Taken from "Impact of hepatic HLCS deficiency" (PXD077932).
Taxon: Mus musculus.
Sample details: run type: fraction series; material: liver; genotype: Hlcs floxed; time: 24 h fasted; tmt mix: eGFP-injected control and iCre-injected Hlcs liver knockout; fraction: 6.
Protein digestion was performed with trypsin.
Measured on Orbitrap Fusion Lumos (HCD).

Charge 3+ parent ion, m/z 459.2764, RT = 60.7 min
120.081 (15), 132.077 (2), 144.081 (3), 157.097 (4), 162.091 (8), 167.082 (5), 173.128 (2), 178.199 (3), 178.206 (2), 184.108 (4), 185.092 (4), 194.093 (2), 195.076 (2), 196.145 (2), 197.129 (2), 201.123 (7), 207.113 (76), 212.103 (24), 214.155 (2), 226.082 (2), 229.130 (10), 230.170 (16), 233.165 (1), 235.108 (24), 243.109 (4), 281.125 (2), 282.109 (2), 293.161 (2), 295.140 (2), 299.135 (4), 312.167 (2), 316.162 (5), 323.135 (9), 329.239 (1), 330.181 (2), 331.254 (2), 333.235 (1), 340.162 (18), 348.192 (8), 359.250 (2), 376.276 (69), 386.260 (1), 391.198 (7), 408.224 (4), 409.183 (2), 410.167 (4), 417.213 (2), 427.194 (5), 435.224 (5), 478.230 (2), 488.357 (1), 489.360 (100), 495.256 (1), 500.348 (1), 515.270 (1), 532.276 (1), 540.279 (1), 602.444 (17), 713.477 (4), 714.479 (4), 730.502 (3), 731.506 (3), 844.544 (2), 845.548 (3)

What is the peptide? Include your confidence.
SFLSPNQILK[TMT6plex]
ID confidence: 99%

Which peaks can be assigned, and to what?
120.08 (immonium F); 157.10 (internal-SP-CO); 167.08 (internal-SP-H2O); 173.13 (internal-LS-CO); 184.11 (internal-PN-CO); 185.09 (internal-SP); 201.12 (internal-LS); 207.11 (a2+); 212.10 (internal-PN); 230.17 (intact tag); 235.11 (b2+); 243.11 (internal-NQ); 281.13 (internal-SPN-H2O); 299.14 (internal-SPN); 330.18 (b3-H2O+); 340.16 (internal-PNQ); 348.19 (b3+); 359.25 (y1-NH3+); 376.28 (y1+); 417.21 (b4-H2O+); 427.19 (internal-SPNQ); 435.22 (b4+); 489.36 (y2+); 532.28 (b5+); 602.44 (y3+); 713.48 (y4-NH3+); 730.50 (y4+); 844.54 (y5+)

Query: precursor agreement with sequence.
Since the calculated m/z is 459.2764, the error works out to 0.0 ppm.

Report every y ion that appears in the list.
y1, y2, y3, y4 and y5.

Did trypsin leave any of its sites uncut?
None.

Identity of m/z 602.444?
The ion at m/z 602.444 is y3+, corresponding to the last 3 residues (ILK), charge 1+.